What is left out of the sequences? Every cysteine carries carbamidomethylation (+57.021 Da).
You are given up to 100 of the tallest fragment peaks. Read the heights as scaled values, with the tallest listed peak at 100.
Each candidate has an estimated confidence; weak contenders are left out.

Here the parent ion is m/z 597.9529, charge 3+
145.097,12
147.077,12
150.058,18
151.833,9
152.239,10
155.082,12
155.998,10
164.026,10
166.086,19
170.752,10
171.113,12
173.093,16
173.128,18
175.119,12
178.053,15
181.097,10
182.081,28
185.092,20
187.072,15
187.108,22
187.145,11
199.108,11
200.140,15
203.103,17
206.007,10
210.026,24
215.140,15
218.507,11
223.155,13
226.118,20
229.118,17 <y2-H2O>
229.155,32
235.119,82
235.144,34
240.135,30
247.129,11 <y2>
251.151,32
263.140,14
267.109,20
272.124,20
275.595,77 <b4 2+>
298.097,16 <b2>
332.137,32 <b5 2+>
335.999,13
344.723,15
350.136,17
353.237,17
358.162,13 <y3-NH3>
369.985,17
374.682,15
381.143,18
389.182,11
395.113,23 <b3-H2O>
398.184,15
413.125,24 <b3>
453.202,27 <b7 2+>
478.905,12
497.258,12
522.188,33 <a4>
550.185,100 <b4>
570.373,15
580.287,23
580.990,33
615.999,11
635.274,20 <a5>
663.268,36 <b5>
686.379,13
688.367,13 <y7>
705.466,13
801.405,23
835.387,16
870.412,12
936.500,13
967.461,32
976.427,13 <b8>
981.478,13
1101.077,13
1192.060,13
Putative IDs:
1. HCDHLIEAQKGGAQDL	near certain, 99%
Molecular formula: C74H118N24O26S
Theoretical neutral mass: 1790.8370 Da
Matched intensity: 29%
Backbone bonds with an ion: 8 of 15
Source protein: Probable aconitate hydratase, mitochondrial (aco-2, P34455)
Residues whose order the peaks leave open: H1-C2, I6-E7, K10-Q14, D15-L16

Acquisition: Species: Caenorhabditis elegans. The protease used was chymotrypsin.